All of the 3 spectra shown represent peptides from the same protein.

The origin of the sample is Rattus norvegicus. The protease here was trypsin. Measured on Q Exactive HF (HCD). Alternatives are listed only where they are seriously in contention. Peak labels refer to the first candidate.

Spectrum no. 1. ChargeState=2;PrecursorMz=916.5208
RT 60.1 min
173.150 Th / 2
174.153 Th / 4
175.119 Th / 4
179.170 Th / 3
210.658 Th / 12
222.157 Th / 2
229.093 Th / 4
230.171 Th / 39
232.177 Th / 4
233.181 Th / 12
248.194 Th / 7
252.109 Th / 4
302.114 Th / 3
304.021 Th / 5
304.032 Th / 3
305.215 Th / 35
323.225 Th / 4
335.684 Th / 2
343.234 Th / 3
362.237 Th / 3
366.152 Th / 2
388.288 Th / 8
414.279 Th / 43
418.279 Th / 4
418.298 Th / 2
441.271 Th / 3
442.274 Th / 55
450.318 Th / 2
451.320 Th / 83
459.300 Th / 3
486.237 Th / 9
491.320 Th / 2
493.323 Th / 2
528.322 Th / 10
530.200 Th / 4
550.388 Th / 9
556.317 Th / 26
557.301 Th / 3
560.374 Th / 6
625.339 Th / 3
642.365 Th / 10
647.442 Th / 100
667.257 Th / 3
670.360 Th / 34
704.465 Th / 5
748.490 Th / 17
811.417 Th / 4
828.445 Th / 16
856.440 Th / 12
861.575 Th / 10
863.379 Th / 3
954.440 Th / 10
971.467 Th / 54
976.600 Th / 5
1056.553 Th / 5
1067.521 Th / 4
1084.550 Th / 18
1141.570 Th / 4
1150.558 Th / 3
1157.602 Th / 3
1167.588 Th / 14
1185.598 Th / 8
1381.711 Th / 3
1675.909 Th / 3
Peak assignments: 451.32 = y1, 550.39 = y2, 647.44 = y3, 748.49 = y4, 861.58 = y5, 976.60 = y6, 442.27 = b1, 556.32 = b2, 670.36 = b3, 856.44 = b4, 971.47 = b5, 486.24 = b5++, 1084.55 = b6, 1185.60 = b7, 1381.71 = b9, 954.44 = b5-NH3, 1067.52 = b6-NH3, 1167.59 = b7-H2O, 414.28 = a1, 528.32 = a2, 642.37 = a3, 828.45 = a4, 1056.55 = a6, 1157.60 = a7, 229.09 = int NN, 302.11 = int WD, 530.20 = int NNWD, 305.22 = whole tag
Top hit: (tmtpro)-HNNWDLTPVK(tmtpro) (confidence 0.99)

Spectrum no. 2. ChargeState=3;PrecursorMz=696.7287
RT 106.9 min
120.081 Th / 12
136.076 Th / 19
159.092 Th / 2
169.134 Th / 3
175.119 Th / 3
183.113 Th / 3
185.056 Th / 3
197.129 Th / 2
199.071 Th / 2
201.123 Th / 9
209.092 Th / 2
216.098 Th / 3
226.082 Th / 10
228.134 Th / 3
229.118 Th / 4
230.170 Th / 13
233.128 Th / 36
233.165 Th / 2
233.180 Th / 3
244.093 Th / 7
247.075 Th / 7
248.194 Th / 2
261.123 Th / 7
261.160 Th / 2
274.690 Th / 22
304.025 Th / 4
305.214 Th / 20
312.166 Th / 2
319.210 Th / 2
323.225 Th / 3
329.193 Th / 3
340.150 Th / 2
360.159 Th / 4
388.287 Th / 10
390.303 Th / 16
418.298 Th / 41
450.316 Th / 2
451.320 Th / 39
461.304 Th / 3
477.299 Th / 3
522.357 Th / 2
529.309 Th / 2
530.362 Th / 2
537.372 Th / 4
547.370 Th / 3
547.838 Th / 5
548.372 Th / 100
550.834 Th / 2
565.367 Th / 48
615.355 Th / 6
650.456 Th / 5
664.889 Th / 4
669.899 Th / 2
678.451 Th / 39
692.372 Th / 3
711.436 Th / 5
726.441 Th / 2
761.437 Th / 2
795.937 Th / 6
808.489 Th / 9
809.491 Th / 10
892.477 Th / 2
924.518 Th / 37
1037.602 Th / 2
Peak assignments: 451.32 = y1, 548.37 = y2, 274.69 = y2++, 711.44 = y3, 808.49 = y4, 418.30 = b1, 565.37 = b2, 678.45 = b3, 809.49 = b4, 924.52 = b5, 1037.60 = b6, 530.36 = y2-H2O, 390.30 = a1, 537.37 = a2, 650.46 = a3, 201.12 = int DL-CO, 216.10 = int NE-CO, 226.08 = int NE-H2O, 228.13 = int LN, 229.12 = int DL, 233.13 = int PY-CO, 233.17 = int FL-CO, 244.09 = int NE, 247.08 = int MD, 261.12 = int PY, 261.16 = int FL, 360.16 = int LMD, 120.08 = F immonium, 136.08 = Y immonium, 305.21 = whole tag
Top hit: (tmtpro)-IFLMDLNEPYPK(tmtpro) (confidence 0.99)

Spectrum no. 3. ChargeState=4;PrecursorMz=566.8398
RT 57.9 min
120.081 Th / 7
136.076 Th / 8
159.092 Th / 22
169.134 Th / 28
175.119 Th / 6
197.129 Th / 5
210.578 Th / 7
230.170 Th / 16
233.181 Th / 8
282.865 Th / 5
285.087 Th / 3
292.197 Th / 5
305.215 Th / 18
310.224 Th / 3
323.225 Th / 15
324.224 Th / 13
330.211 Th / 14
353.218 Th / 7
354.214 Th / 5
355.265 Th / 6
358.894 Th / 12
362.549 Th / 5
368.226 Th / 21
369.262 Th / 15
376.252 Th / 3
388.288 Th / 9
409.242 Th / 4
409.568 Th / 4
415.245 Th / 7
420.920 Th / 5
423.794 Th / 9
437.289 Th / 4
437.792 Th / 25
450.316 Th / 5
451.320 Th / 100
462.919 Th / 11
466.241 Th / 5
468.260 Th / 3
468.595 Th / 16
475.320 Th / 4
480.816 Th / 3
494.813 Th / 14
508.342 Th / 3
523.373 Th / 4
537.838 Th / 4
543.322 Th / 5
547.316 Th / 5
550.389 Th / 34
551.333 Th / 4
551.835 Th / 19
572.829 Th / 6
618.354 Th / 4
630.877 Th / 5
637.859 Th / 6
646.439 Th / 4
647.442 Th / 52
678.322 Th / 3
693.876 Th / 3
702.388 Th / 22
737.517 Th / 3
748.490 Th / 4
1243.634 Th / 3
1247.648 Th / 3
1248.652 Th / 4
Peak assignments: 451.32 = y1, 550.39 = y2, 647.44 = y3, 324.22 = y3++, 748.49 = y4, 737.52 = b1, 369.26 = b1++, 437.79 = b2++, 292.20 = b2+++, 494.81 = b3++, 330.21 = b3+++, 551.84 = b4++, 368.23 = b4+++, 702.39 = b6++, 468.60 = b6+++, 543.32 = b4-NH3++, 693.88 = b6-NH3++, 169.13 = int PV-CO, 197.13 = int PV, 159.09 = W immonium, 305.22 = whole tag
Top hit: (tmtpro)-K(tmtpro)HNNWDLTPVK(tmtpro) (confidence 0.99)

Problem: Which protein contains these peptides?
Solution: Serum paraoxonase/lactonase 3 (Pon3, Q68FP2).

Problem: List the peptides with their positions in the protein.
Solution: IFLMDLNEPYPK (85-96), KHNNWDLTPVK (249-259), HNNWDLTPVK (250-259).

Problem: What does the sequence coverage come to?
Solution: Coverage 6% (23/354 residues).